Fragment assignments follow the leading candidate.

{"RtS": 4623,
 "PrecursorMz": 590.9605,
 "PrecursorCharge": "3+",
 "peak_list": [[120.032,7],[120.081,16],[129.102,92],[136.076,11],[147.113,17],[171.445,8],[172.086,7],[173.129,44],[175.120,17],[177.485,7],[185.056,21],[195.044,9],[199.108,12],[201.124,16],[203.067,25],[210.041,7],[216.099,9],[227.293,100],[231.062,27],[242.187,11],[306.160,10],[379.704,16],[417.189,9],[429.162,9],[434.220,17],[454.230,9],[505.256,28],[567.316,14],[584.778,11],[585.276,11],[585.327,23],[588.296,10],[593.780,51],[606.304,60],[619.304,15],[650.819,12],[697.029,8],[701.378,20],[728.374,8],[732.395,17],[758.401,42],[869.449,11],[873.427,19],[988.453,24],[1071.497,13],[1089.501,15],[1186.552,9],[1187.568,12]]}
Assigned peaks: y1 +R 175.120, y2 +M 306.160, y3 +Q 434.220, y4 +A 505.256, y5 +T(-h2o) 588.296, y6 +L 701.378, y7 +G 758.401, y7++ 379.704, y8 +D 873.427, y9 +D 988.453, y10 +T 1089.501, y11 +P 1186.552, y11++ 593.780, b2 +DD 231.062, b5 +LKL 585.327, y3-NH3 417.189, y10-H2O 1071.497, y11-H2O++ 584.778, b4-H2O 454.230, b5-H2O 567.316, a2 203.067, internal-PT 199.108, internal-LK 242.187, internal-PTDD 429.162, y11-H2O++ isotope 585.276
Peptide call: DDLKLPTDDGLT(-h2o)AQMR
P(correct): 55%

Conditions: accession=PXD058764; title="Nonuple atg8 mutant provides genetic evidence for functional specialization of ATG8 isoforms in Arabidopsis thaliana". The sample was prepared from Arabidopsis thaliana. Conditions of this sample: strain: Col-0; material: seedlings, 7-day-old; extract: streptavidin pull-down of biotinylated proteins, on-bead trypsin digest. Protease used: trypsin. For these measurements the instrument was Orbitrap Exploris 480 and fragmentation was done by HCD.